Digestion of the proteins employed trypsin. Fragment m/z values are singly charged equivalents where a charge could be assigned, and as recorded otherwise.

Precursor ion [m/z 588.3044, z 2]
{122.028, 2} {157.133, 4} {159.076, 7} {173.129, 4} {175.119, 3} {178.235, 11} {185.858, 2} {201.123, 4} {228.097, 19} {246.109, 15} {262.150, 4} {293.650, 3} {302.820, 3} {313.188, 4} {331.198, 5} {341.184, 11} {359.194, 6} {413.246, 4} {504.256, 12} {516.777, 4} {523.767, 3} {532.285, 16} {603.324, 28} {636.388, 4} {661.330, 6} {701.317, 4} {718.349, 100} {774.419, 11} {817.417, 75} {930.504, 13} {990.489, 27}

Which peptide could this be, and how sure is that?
{"TGSLVDVNQSR": "99%"}

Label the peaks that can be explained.
y6 (718.349), y7 (817.417), y5 (603.324), b3-H2O (228.097), b3 (246.109), y8 (930.504), y4 (504.256), b4-H2O (341.184), b2 (159.076), b4 (359.194), a4 (331.198), y6-NH3 (701.317), y2 (262.150), int SL-CO (173.129), int SL (201.123), y1 (175.119), y5-NH3++ (293.650)

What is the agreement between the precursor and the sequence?
Expected m/z 588.3044; deviation 0.0 ppm.

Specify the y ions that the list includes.
y1, y2, y4, y5, y6, y7 and y8.